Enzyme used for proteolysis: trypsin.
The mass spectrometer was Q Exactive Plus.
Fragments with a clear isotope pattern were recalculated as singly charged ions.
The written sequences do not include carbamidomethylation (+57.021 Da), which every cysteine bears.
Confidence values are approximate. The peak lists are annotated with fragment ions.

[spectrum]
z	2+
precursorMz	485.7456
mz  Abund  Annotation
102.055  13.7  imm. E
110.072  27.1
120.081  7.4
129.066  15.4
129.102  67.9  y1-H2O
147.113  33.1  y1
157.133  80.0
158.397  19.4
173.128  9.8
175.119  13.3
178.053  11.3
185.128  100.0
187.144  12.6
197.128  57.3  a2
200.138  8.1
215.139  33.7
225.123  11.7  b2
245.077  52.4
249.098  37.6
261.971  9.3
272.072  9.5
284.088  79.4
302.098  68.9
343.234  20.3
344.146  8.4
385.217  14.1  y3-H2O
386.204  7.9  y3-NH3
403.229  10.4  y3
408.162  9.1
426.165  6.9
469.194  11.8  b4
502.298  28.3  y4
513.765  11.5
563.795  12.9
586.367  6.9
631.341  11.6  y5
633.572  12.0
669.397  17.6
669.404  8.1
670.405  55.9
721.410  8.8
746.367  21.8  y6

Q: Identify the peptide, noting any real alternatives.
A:
* (-17.03)-QLDEVQQK: very strong, 99%

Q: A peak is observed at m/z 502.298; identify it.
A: The signal at m/z 502.298 is annotated y4: the last 4 residues (VQQK), charge 1+.

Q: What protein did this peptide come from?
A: Protein HemX (hemX, P09127), residues 114 to 121.

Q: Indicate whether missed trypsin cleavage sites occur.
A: Missed sites: 0.